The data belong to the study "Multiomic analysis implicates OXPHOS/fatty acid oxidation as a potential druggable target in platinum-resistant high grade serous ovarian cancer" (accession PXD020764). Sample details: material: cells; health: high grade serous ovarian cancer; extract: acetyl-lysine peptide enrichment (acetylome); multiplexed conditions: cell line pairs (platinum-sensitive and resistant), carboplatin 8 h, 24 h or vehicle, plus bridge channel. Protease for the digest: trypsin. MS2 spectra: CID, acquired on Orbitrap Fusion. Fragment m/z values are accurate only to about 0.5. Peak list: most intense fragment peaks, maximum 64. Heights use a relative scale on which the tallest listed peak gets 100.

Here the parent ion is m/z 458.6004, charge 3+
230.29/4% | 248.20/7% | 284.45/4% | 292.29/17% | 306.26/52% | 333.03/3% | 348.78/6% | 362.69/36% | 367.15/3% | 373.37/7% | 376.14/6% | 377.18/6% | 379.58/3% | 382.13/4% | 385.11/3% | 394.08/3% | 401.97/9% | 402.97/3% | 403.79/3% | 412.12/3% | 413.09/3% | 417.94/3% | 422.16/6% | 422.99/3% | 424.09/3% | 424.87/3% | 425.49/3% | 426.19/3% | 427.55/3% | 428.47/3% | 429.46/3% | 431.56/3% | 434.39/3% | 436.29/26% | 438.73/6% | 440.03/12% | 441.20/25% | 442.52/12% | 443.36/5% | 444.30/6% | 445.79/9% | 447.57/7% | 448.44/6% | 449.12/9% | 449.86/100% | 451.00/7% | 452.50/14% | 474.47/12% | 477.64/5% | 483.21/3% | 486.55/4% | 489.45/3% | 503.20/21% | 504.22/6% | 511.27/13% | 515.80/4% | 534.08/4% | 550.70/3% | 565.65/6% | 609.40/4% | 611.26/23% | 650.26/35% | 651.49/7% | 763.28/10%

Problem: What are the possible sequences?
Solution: [+229.1629]-FPHLFTGK[+42.0106]R [probable, 95%]

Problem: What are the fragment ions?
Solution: 306.26 is b3 2+ | 362.69 is b4 2+ | 650.26 is y5 | 436.29 is b5 2+ | 611.26 is b3 | 503.20 is y4 | 452.50 is precursor-H2O 3+ | 763.28 is y6 | 504.22 is y4 13C | 382.13 is y6 2+